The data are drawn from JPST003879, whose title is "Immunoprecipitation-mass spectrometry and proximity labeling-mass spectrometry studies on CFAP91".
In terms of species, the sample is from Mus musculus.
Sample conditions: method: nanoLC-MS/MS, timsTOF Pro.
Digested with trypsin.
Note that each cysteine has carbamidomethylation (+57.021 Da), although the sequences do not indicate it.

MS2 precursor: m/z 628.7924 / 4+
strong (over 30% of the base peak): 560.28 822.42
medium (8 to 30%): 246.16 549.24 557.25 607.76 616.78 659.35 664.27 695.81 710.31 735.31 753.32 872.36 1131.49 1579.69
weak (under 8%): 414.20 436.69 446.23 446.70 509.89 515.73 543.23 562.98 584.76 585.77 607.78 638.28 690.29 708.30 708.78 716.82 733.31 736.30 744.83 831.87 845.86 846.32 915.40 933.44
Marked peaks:
446.23  y4+
560.28  y6+
659.35  y7+
822.42  y8+
549.24  b4+
664.27  b5+
735.31  b6+
872.36  b7+
436.69  b7++
515.73  b9++
1131.49  b10+
616.78  b11++
753.32  b13++
845.86  b15++
933.44  y9-NH3+
557.25  b10-H2O++
607.76  b11-H2O++
744.83  b13-NH3++
Best match: NN(+0.98)YRN(+0.98)AHSATTWSGQYVGGAEAR
Confidence: 45%
Lower-ranked matches: N(+0.98)NYRN(+0.98)AHSATTWSGQYVGGAEAR (40%); N(+0.98)N(+0.98)YRNAHSATTWSGQYVGGAEAR (10%)
The fragments leave the site open.
Neutral mass: 2511.140 Da